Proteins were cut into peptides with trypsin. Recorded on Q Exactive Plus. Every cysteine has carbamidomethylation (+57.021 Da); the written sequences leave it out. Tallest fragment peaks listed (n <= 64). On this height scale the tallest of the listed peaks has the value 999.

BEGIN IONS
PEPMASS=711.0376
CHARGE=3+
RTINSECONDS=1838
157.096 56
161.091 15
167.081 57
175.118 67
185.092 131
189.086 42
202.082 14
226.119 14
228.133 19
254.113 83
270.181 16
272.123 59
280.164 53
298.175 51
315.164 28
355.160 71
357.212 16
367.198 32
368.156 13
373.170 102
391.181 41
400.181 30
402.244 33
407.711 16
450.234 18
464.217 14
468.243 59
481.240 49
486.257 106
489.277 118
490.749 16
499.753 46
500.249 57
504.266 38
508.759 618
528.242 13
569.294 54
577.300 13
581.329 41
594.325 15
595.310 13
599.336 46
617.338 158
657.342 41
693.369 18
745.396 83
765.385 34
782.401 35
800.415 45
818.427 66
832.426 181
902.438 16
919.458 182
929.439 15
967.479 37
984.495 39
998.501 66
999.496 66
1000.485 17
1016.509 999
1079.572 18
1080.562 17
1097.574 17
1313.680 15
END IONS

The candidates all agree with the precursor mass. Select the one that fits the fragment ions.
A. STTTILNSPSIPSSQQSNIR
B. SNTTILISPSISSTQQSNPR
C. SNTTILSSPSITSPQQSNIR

(A)

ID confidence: 99%
What each peak is:
- 157.096: internal-SP-CO
- 161.091: a2
- 167.081: internal-SP-H2O
- 175.118: y1
- 185.092: internal-SP
- 189.086: b2
- 202.082: internal-NS
- 228.133: internal-LN
- 272.123: b3-H2O
- 280.164: internal-PSI-H2O
- 298.175: internal-PSI
- 315.164: internal-LNS
- 373.170: b4-H2O
- 391.181: b4
- 400.181: internal-PSSQ
- 402.244: y3
- 407.711: y7-H2O²⁺
- 486.257: b5-H2O
- 489.277: y4
- 499.753: y9-H2O²⁺
- 500.249: y9-NH3²⁺
- 504.266: b5
- 508.759: y9²⁺
- 528.242: internal-PSSQQ
- 569.294: internal-PSIPSS
- 599.336: b6-H2O
- 657.342: y12²⁺
- 745.396: y6
- 800.415: b8-H2O
- 818.427: b8
- 832.426: y7
- 902.438: y8-NH3
- 919.458: y8
- 984.495: b10-H2O
- 998.501: y9-H2O
- 999.496: y9-H2O M+1
- 1016.509: y9
- 1097.574: b11-H2O
- 1313.680: y12